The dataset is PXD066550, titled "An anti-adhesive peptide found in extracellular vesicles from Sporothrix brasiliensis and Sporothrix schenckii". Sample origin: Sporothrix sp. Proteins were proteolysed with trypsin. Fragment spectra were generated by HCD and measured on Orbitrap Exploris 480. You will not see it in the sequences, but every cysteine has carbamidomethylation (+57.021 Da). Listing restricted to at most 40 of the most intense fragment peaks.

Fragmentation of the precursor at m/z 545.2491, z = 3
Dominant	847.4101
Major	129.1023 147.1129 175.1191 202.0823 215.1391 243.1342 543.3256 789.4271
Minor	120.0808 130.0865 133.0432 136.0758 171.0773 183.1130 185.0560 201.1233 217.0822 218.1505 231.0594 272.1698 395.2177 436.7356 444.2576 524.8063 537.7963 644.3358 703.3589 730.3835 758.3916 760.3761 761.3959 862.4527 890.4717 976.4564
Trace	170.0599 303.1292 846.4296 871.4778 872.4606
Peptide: DDESVTDAASDAGKPR
Confidence in the match: good
Modifications: none
Calculated monoisotopic mass: 1632.7227 Da
Precursor error: +1.7 ppm
Share of listed intensity explained: 10%
Bond coverage: 5 of 15
Peak identities:
* 175.1191 = y1
* 436.7356 = y9++
* 730.3835 = y7
* 272.1698 = y2
* 231.0594 = b2
* 872.4606 = y9